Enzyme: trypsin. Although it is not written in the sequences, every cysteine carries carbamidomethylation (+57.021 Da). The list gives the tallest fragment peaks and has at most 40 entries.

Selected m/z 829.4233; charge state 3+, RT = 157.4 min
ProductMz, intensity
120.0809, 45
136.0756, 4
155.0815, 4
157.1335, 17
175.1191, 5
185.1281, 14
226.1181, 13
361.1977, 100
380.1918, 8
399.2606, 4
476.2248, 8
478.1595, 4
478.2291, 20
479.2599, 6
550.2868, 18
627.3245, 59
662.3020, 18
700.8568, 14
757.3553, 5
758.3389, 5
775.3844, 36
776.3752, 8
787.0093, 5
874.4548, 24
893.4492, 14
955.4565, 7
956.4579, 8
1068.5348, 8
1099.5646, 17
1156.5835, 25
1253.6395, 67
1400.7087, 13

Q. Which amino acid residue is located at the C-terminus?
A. Arginine, written R.

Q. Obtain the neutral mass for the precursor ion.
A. 2485.248 Da, i.e. (m/z − 1.00728) × 3.

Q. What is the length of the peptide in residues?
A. The peptide has 21 residues.

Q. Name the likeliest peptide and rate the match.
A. ALLTM[Oxidation]DNPTIFPGPQVLWDWR (0.99)

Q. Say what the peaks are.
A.
120.08 → immonium F
155.08 → int(PG)
157.13 → a2
175.12 → y1
185.13 → b2
226.12 → int(PQ)
361.20 → y2
380.19 → int(PGPQ)
399.26 → b4
476.22 → y3
478.16 → int(TM[Oxidation]DN)
479.26 → int(PGPQV)
550.29 → y8++
627.32 → y10++
662.30 → y4
700.86 → y11++
757.36 → b7-H2O
758.34 → b7-NH3
775.38 → y5
874.45 → y6
955.46 → b9-H2O
956.46 → b9-H2O isotope
1068.53 → b10-H2O
1099.56 → y8
1156.58 → y9
1253.64 → y10
1400.71 → y11

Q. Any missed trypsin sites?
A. The peptide contains none.

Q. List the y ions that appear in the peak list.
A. y1, y2, y3, y4, y5, y6, y8, y9, y10 and y11.

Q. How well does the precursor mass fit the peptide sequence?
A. Against the calculated m/z of 829.4227, the error is +0.7 ppm.

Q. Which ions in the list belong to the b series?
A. b2 and b4.